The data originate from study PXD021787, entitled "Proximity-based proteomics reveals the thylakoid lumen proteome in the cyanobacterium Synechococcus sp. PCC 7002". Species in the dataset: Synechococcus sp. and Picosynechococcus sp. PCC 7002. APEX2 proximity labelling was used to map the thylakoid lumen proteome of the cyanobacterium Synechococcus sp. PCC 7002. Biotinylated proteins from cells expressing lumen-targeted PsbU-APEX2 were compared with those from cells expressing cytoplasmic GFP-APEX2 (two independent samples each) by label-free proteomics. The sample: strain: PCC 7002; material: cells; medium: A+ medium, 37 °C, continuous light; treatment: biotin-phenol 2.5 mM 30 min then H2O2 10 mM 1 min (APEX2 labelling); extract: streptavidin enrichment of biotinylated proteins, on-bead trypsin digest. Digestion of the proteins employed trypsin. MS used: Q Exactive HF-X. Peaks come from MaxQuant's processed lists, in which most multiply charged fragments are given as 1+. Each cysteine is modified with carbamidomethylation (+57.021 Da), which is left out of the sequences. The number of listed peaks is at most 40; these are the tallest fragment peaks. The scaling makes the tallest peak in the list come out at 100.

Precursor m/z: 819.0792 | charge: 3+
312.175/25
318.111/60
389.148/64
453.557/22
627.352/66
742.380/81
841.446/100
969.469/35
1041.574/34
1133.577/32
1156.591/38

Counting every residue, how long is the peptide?
It has 21 residues.

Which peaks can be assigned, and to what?
312.175 [y(2)], 627.352 [y(5)], 742.380 [y(6)], 841.446 [y(7)], 1041.574 [y(9)], 1156.591 [y(10)], 1133.577 [y(20)++], 318.111 [b(2)], 389.148 [b(3)], 969.469 [b(8)]

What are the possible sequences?
[+42.0106]-M[+15.9949]QAVERPVQTTDSLVDTTIHR (near certain, 99%)

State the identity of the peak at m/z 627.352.
The peak at m/z 627.352 comes from y(5), that is, the last 5 residues (TTIHR), charge 1+.

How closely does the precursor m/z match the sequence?
Using the theoretical m/z of 819.0797, one obtains an error of -0.6 ppm.

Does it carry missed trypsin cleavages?
There are none.

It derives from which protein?
4-hydroxy-3-methylbut-2-en-1-yl diphosphate synthase (ferredoxin) (ispG, B1XHZ7, Picosynechococcus sp.), residues 1 to 21.